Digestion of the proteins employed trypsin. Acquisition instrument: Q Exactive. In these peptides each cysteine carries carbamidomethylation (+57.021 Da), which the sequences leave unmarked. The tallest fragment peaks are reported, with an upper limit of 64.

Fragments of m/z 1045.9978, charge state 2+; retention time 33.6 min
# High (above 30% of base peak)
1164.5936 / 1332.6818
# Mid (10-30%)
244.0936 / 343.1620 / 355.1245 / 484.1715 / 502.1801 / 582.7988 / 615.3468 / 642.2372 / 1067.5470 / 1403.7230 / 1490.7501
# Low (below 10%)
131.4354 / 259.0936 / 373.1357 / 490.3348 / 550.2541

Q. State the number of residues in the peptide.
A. 19 residues in total.

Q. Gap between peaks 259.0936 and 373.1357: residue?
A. Gap 114.0421: asparagine (N), residue mass 114.0429.

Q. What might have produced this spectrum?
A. EENEVSAPAPPPEEPNKEK
P(correct): 99%
Competing matches: -

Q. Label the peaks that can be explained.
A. [(244.0936, "internal EN"), (259.0936, "b2"), (343.1620, "internal NEV"), (355.1245, "b3-H2O"), (373.1357, "b3"), (484.1715, "b4-H2O"), (502.1801, "b4"), (550.2541, "internal PPPEE"), (582.7988, "y10++"), (615.3468, "y5"), (1067.5470, "y9"), (1164.5936, "y10"), (1332.6818, "y12"), (1403.7230, "y13"), (1490.7501, "y14")]

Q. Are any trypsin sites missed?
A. Number missed: 1, directly after K17.

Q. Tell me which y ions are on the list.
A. y5, y9, y10, y12, y13 and y14.

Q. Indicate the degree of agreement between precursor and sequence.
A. The mass error is +0.3 ppm, as the calculated m/z is 1045.9975.